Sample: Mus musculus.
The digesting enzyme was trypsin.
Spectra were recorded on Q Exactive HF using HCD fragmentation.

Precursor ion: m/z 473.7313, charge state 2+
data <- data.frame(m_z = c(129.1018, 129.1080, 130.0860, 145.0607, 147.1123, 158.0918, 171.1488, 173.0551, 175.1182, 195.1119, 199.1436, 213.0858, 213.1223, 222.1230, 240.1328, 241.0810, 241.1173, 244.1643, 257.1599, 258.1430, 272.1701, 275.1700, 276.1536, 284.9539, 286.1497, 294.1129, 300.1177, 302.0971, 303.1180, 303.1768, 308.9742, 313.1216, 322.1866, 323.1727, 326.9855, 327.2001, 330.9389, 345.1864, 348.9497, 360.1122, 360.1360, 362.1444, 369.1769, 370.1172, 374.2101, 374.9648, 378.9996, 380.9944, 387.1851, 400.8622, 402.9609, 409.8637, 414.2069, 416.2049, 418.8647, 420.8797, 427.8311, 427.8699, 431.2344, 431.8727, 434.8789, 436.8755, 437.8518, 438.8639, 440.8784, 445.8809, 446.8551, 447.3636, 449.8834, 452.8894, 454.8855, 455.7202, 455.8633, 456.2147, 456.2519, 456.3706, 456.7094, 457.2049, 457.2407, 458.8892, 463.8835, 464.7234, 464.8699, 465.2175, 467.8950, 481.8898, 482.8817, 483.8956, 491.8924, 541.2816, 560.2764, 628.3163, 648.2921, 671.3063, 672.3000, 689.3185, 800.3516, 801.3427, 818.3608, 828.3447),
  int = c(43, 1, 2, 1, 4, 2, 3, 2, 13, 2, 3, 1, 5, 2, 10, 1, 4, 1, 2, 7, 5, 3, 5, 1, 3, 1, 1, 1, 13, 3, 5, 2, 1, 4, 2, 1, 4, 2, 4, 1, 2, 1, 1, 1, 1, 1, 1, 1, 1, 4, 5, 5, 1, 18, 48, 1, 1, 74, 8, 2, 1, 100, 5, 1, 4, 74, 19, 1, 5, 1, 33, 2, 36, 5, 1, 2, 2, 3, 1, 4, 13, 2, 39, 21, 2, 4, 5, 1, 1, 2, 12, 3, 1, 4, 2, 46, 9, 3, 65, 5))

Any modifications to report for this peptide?
No, there is none to report.

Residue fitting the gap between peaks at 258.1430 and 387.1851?
A difference of 129.0421 is observed; it matches glutamate (E), residue mass 129.0426.

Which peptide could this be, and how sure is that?
KEEQEQR
Estimated confidence: 95%

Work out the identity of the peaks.
175.1182 -> y1, 303.1768 -> y2, 560.2764 -> y4, 689.3185 -> y5, 818.3608 -> y6, 258.1430 -> b2, 387.1851 -> b3, 158.0918 -> y1-NH3, 286.1497 -> y2-NH3, 414.2069 -> y3-H2O, 671.3063 -> y5-H2O, 800.3516 -> y6-H2O, 240.1328 -> b2-H2O, 241.1173 -> b2-NH3, 369.1769 -> b3-H2O, 464.7234 -> p-H2O 2+, 465.2175 -> p-NH3 2+

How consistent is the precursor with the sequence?
The m/z should be 473.7331 in theory, so the error is -3.7 ppm.